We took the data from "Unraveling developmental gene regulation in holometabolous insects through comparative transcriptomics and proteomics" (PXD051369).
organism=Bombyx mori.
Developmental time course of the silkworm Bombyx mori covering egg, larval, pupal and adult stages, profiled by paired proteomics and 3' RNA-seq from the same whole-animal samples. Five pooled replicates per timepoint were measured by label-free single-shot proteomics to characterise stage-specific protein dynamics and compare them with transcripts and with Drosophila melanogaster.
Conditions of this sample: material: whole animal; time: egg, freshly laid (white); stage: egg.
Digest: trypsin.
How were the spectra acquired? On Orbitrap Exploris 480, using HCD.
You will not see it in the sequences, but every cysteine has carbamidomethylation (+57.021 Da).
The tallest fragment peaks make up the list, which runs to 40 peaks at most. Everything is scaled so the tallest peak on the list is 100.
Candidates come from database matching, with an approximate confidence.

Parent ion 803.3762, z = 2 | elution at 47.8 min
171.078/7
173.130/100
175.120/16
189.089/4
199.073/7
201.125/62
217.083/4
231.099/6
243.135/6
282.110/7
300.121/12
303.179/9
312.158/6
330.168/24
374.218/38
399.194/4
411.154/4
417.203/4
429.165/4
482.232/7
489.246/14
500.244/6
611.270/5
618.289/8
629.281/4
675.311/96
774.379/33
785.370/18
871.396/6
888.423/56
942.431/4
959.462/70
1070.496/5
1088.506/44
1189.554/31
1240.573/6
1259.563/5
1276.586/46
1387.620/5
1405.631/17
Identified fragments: 175.120 y1 | 303.179 y3 | 374.218 y4 | 489.246 y5 | 618.289 y6 | 675.311 y7 | 774.379 y8 | 888.423 y9 | 959.462 y10 | 1088.506 y11 | 1189.554 y12 | 1276.586 y13 | 1405.631 y14 | 201.125 b2 | 330.168 b3 | 417.203 b4 | 871.396 y9-NH3 | 942.431 y10-NH3 | 1070.496 y11-H2O | 1259.563 y13-NH3 | 1387.620 y14-H2O | 312.158 b3-H2O | 399.194 b4-H2O | 500.244 b5-H2O | 629.281 b6-H2O | 173.130 a2 | 171.078 internal-ST-H2O | 189.089 internal-ST | 199.073 internal-ES-H2O | 217.083 internal-ES | 231.099 internal-TE | 243.135 internal-LE
Rank 1: SLESTEANVGEDAGAR, secure, 99%
Modified residues: none
Chemical formula: C63H104N20O29
Monoisotopic mass: 1604.7278 Da
Share of listed intensity explained: 92%
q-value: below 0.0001
Source protein: Uncharacterized protein (A0A8R2AH50)
Precursor neutral mass: 1604.738 Da
Order taken from the database: S1-L2, G14-A15